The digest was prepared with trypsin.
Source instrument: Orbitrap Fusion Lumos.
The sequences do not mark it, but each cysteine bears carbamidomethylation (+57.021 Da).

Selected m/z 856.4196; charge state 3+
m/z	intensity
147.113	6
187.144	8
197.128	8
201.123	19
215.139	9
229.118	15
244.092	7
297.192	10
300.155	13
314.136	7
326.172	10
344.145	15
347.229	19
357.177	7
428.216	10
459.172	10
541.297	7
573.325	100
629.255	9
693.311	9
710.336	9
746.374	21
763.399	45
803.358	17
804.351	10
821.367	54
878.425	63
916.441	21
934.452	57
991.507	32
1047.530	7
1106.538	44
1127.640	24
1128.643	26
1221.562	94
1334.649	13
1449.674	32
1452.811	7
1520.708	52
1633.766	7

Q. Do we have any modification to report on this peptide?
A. Yes. To report: oxidation to kynurenine on W17.

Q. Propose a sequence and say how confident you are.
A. ITEYADQLLADLDDLDW[Trp->Kynurenin]PESLK
How sure: 90%

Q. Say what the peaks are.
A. 147.113 = y1 | 187.144 = a2 | 197.128 = b2-H2O | 201.123 = SL internal | 215.139 = b2 | 229.118 = DL internal | 244.092 = DQ internal | 300.155 = LAD internal | 314.136 = PES internal | 326.172 = b3-H2O | 344.145 = DLD internal | 347.229 = y3 | 357.177 = DQL internal | 428.216 = ADQL internal | 459.172 = DLDD internal | 573.325 = y5 | 693.311 = b6 | 746.374 = y6-NH3 | 763.399 = y6 | 803.358 = b7-H2O | 821.367 = b7 | 878.425 = y7 | 916.441 = b8-H2O | 934.452 = b8 | 991.507 = y8 | 1047.530 = b9 | 1106.538 = y9 | 1221.562 = y10 | 1334.649 = y11 | 1449.674 = y12 | 1520.708 = y13